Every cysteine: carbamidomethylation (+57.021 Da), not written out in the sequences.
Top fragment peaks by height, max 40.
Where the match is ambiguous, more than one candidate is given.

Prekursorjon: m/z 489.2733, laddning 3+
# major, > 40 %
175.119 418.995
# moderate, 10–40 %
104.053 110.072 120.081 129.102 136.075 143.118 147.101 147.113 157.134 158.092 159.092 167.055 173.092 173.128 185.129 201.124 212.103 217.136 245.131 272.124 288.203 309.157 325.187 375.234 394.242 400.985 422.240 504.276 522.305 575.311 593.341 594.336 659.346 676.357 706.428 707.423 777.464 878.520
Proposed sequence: PPNIPGTLTAESLR
How sure: 99%
Modifications: none; Molecular formula: C64H108N18O21; Mass error: +3.0 ppm; Explained intensity: 31%; From protein: MORN repeat-containing protein 3 (CHLRE_07g328350v5, A0A2K3DJP7); Protein positions: 2-15; Species: Chlamydomonas reinhardtii; Neutral mass: 1464.798 Da
Interpreted peaks:
- y1, 175.119
- y2, 288.203
- y3, 375.234
- y4, 504.276
- y5, 575.311
- y6, 676.357
- b3, 309.157
- b4, 422.240
- y1-17, 158.092
- b7-18, 659.346
- a4, 394.242
- internal PNI, 325.187

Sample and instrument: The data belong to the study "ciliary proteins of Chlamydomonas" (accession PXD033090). Species sampled: Chlamydomonas reinhardtii. The peptides come from proteins digested with trypsin. Acquired on Q Exactive HF with HCD.